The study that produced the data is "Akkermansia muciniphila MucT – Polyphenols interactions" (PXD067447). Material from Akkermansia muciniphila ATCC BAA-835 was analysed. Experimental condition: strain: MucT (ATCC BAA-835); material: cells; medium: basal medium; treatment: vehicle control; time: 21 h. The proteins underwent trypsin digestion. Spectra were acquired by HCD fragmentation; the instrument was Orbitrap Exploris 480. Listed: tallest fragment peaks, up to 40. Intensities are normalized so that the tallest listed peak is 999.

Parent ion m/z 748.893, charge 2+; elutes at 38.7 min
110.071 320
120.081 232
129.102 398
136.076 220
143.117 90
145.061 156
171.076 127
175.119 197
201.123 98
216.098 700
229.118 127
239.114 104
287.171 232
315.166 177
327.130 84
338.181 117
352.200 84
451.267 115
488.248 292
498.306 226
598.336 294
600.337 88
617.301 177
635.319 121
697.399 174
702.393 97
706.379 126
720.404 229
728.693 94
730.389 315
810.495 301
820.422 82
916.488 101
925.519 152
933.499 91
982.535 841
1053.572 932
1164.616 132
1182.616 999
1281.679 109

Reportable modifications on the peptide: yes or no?
Nope.

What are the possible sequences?
SGAVEAGDLVFLYR (prob. 99%)

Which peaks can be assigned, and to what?
120.08 = imm F; 136.08 = imm Y; 145.06 = b_2; 175.12 = y_1; 201.12 = internal VE-CO; 216.10 = b_3; 229.12 = internal VE; 287.17 = a_4; 315.17 = b_4; 338.18 = y_2; 451.27 = y_3; 598.34 = y_4; 697.40 = y_5; 810.50 = y_6; 925.52 = y_7; 982.54 = y_8; 1053.57 = y_9; 1182.62 = y_10; 1281.68 = y_11

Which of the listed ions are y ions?
y1, y2, y3, y4, y5, y6, y7, y8, y9, y10 and y11.